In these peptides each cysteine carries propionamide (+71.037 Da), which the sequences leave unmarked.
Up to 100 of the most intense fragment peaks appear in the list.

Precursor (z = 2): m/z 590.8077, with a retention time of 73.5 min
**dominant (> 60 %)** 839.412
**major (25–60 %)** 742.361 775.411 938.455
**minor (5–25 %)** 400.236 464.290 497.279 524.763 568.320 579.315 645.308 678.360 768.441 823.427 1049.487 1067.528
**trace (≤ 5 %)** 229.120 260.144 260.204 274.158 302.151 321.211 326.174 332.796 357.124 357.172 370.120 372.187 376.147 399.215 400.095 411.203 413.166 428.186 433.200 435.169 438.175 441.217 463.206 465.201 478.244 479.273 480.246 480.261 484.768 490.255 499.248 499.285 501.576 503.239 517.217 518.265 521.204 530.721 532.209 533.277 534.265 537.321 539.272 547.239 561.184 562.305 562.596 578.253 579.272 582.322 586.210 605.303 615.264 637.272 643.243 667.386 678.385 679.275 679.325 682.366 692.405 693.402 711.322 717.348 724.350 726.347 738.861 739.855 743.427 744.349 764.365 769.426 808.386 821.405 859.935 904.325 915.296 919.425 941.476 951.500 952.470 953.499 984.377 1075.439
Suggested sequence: LDLPPGFM[Oxidation]FK - very high, 99%
Calculated monoisotopic mass: 1179.5998 Da; Precursor mass error: +0.9 ppm; Intensity explained: 45%; Bond coverage: 6 of 9; Protein match: Myc box-dependent-interacting protein 1 (BIN1, O00499); Species: Homo sapiens
Peaks accounted for: b(2) = 229.120; internal PGF = 302.151; internal DLP = 326.174; y(3) = 441.217; y(9)^2+ = 534.265; y(5) = 645.308; y(6)-64 = 678.360; y(6) = 742.361; y(7)-64 = 775.411; y(7) = 839.412; y(9) = 1067.528

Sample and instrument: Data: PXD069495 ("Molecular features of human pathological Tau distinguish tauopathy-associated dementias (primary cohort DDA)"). The specimen is from Homo sapiens. The sample: material: cerebral cortex; clinical group: chronic traumatic encephalopathy; extract: sarkosyl-insoluble fraction. Digested with trypsin. Acquisition instrument: timsTOF Pro.